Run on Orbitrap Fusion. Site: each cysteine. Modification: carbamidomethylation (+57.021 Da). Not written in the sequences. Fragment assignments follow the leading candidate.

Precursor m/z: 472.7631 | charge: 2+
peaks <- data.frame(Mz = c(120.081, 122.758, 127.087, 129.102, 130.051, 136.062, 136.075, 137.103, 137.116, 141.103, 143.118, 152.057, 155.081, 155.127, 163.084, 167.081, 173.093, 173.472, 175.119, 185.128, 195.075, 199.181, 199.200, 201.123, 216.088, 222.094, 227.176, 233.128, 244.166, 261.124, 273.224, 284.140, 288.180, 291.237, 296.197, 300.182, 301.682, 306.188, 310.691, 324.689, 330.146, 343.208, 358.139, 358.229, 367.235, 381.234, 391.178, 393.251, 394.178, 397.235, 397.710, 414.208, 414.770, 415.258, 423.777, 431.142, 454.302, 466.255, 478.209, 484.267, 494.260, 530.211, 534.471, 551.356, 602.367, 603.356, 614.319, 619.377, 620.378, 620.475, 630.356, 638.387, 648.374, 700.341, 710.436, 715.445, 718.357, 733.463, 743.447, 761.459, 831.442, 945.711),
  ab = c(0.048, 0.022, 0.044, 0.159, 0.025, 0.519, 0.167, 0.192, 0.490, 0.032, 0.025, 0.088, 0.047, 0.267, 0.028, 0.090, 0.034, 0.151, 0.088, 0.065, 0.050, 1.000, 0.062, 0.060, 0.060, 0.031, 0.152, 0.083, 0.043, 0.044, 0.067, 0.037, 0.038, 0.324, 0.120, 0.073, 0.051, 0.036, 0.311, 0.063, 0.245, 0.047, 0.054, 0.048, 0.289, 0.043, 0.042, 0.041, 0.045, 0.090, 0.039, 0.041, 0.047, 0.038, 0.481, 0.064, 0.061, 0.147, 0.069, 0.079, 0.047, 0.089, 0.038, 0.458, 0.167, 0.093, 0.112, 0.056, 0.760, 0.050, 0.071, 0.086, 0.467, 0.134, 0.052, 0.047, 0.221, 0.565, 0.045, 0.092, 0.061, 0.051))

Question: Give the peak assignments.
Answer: 155.13 y1 | 291.24 y2 | 454.30 y3 | 551.36 y4 | 718.36 y5 | 831.44 y6 | 227.18 b2 | 394.18 b3 | 137.12 y1-H2O | 273.22 y2-H2O | 620.38 y5-H3PO4 | 700.34 y5-H2O | 310.69 y5-H3PO4^2 | 733.46 y6-H3PO4 | 367.24 y6-H3PO4^2 | 296.20 b3-H3PO4 | 393.25 b4-H3PO4 | 199.18 a2 | 423.78 precursor-H3PO4^2 | 233.13 int. PY-CO | 261.12 int. PY | 300.18 int. YK[Label:13C(6)15N(2)] | 397.24 int. PYK[Label:13C(6)15N(2)] | 136.08 immonium Y

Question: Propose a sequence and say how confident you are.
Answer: LIS[Phospho]PYK[Label:13C(6)15N(2)]K[Label:13C(6)15N(2)]
Assignment confidence: 99%
Next best: -

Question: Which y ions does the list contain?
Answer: y1, y2, y3, y4, y5 and y6.

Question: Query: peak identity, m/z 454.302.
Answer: m/z 454.302 represents y3, namely the last 3 residues (YKK), charge 1+.